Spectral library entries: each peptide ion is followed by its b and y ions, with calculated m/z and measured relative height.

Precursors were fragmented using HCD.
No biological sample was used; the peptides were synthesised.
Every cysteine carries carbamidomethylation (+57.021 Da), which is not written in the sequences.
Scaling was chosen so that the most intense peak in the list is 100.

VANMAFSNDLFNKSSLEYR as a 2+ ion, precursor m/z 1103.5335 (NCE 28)
```text
mz:1719.834 | rel:40 | label:y14
mz:1572.765 | rel:40 | label:y13
mz:1485.733 | rel:40 | label:y12
mz:1256.663 | rel:60 | label:y10
mz:1143.579 | rel:60 | label:y9
mz:1018.481 | rel:80 | label:y17++
mz:996.511 | rel:60 | label:y8
mz:961.459 | rel:40 | label:y16++
mz:895.939 | rel:20 | label:y15++
mz:882.468 | rel:40 | label:y7
mz:860.420 | rel:60 | label:y14++
mz:754.373 | rel:100 | label:y6
mz:667.341 | rel:60 | label:y5
mz:634.302 | rel:40 | label:b6
mz:487.233 | rel:60 | label:b5
mz:467.225 | rel:40 | label:y3
mz:416.196 | rel:40 | label:b4
mz:338.182 | rel:100 | label:y2
mz:285.156 | rel:80 | label:b3
mz:175.119 | rel:60 | label:y1
```

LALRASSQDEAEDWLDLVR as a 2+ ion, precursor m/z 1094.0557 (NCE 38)
```text
mz:1800.840 | rel:20 | label:b16
mz:1733.798 | rel:15 | label:y15
mz:1662.761 | rel:17 | label:y14
mz:1386.650 | rel:84 | label:b13
mz:1360.638 | rel:13 | label:y11
mz:1271.623 | rel:15 | label:b12
mz:1245.611 | rel:34 | label:y10
mz:1142.580 | rel:9 | label:b11
mz:1116.568 | rel:18 | label:y9
mz:1071.543 | rel:19 | label:b10
mz:942.500 | rel:53 | label:b9
mz:916.489 | rel:13 | label:y7
mz:827.473 | rel:10 | label:b8
mz:801.462 | rel:100 | label:y6
mz:502.298 | rel:15 | label:y4
mz:454.314 | rel:21 | label:b4
mz:387.271 | rel:94 | label:y3
mz:274.187 | rel:12 | label:y2
mz:185.128 | rel:25 | label:b2
mz:175.119 | rel:62 | label:y1
```

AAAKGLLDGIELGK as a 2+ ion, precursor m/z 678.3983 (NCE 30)
```text
mz:1213.715 | rel:6 | label:y12
mz:1152.662 | rel:10 | label:b12
mz:1142.678 | rel:11 | label:y11
mz:1039.578 | rel:22 | label:b11
mz:1014.583 | rel:100 | label:y10
mz:957.562 | rel:15 | label:y9
mz:910.536 | rel:10 | label:b10
mz:844.477 | rel:30 | label:y8
mz:797.452 | rel:8 | label:b9
mz:740.430 | rel:11 | label:b8
mz:731.393 | rel:24 | label:y7
mz:642.880 | rel:14 | label:y13++
mz:625.403 | rel:11 | label:b7
mz:616.366 | rel:28 | label:y6
mz:607.361 | rel:35 | label:y12++
mz:571.843 | rel:41 | label:y11++
mz:559.345 | rel:1 | label:y5
mz:520.293 | rel:4 | label:b11++
mz:512.319 | rel:16 | label:b6
mz:446.261 | rel:17 | label:y4
mz:399.235 | rel:12 | label:b5
mz:342.214 | rel:8 | label:b4
mz:317.218 | rel:29 | label:y3
mz:214.119 | rel:9 | label:b3
mz:204.134 | rel:32 | label:y2
mz:147.113 | rel:20 | label:y1
mz:143.081 | rel:13 | label:b2
```

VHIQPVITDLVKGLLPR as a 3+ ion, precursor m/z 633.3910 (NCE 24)
```text
mz:831.519 | rel:100 | label:y15++
mz:774.977 | rel:38 | label:y14++
mz:710.948 | rel:62 | label:y13++
mz:555.361 | rel:12 | label:y5
mz:478.277 | rel:25 | label:b4
mz:350.219 | rel:25 | label:b3
mz:237.135 | rel:62 | label:b2
```

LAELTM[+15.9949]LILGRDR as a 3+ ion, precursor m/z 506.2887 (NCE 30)
```text
mz:702.387 | rel:76 | label:y12++
mz:666.869 | rel:100 | label:y11++
mz:616.353 | rel:1 | label:y5
mz:602.348 | rel:32 | label:y10++
mz:545.805 | rel:26 | label:y9++
mz:495.282 | rel:6 | label:y8++
mz:421.764 | rel:3 | label:y7++
mz:365.222 | rel:2 | label:y6++
mz:314.171 | rel:9 | label:b3
mz:308.680 | rel:1 | label:y5++
mz:185.128 | rel:27 | label:b2
mz:175.119 | rel:12 | label:y1
```

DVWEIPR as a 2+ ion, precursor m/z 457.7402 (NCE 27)
```text
mz:700.378 | rel:100 | label:y5
mz:530.225 | rel:3 | label:b4
mz:514.298 | rel:51 | label:y4
mz:401.182 | rel:4 | label:b3
mz:385.256 | rel:28 | label:y3
mz:350.692 | rel:27 | label:y5++
mz:272.172 | rel:14 | label:y2
mz:215.103 | rel:14 | label:b2
```

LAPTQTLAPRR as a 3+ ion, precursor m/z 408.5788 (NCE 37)
```text
mz:942.548 | rel:6 | label:y8
mz:841.500 | rel:6 | label:y7
mz:713.442 | rel:19 | label:y6
mz:612.394 | rel:12 | label:y5
mz:555.823 | rel:5 | label:y10++
mz:520.304 | rel:37 | label:y9++
mz:511.287 | rel:5 | label:b5
mz:499.310 | rel:18 | label:y4
mz:471.778 | rel:100 | label:y8++
mz:428.273 | rel:19 | label:y3
mz:421.254 | rel:37 | label:y7++
mz:357.224 | rel:17 | label:y6++
mz:306.701 | rel:6 | label:y5++
mz:250.159 | rel:6 | label:y4++
mz:214.640 | rel:4 | label:y3++
mz:185.128 | rel:19 | label:b2
mz:175.119 | rel:54 | label:y1
```

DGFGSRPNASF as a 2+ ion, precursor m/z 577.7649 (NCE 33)
```text
mz:989.444 | rel:20 | label:b10
mz:982.474 | rel:6 | label:y9
mz:902.411 | rel:26 | label:b9
mz:835.406 | rel:100 | label:y8
mz:831.374 | rel:11 | label:b8
mz:778.384 | rel:19 | label:y7
mz:691.352 | rel:8 | label:y6
mz:620.279 | rel:18 | label:b6
mz:535.251 | rel:10 | label:y5
mz:495.225 | rel:2 | label:b10++
mz:491.741 | rel:2 | label:y9++
mz:451.709 | rel:7 | label:b9++
mz:416.191 | rel:3 | label:b8++
mz:377.146 | rel:5 | label:b4
mz:320.124 | rel:11 | label:b3
mz:253.118 | rel:53 | label:y2
mz:173.056 | rel:13 | label:b2
mz:166.086 | rel:95 | label:y1
```

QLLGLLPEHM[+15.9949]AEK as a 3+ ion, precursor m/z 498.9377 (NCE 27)
```text
mz:970.466 | rel:3 | label:y8
mz:857.382 | rel:53 | label:y7
mz:760.329 | rel:5 | label:y6
mz:683.874 | rel:2 | label:y12++
mz:631.287 | rel:9 | label:y5
mz:627.332 | rel:30 | label:y11++
mz:570.790 | rel:62 | label:y10++
mz:542.279 | rel:9 | label:y9++
mz:525.340 | rel:3 | label:b5
mz:494.228 | rel:4 | label:y4
mz:485.737 | rel:47 | label:y8++
mz:429.195 | rel:100 | label:y7++
mz:412.255 | rel:2 | label:b4
mz:355.234 | rel:4 | label:b3
mz:347.193 | rel:2 | label:y3
mz:316.147 | rel:3 | label:y5++
mz:242.150 | rel:12 | label:b2
mz:147.113 | rel:6 | label:y1
```

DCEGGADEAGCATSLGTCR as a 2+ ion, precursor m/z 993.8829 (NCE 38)
```text
mz:1582.658 | rel:9 | label:y16
mz:1397.578 | rel:18 | label:y13
mz:1282.551 | rel:20 | label:y12
mz:1153.509 | rel:41 | label:y11
mz:1082.472 | rel:100 | label:y10
mz:1025.450 | rel:21 | label:y9
mz:865.420 | rel:38 | label:y8
mz:794.383 | rel:37 | label:y7
mz:693.335 | rel:44 | label:y6
mz:606.303 | rel:19 | label:y5
mz:590.188 | rel:6 | label:b6
mz:493.219 | rel:55 | label:y4
mz:462.129 | rel:4 | label:b4
mz:436.197 | rel:7 | label:y3
mz:405.107 | rel:5 | label:b3
mz:335.150 | rel:15 | label:y2
mz:276.065 | rel:30 | label:b2
mz:175.119 | rel:20 | label:y1
```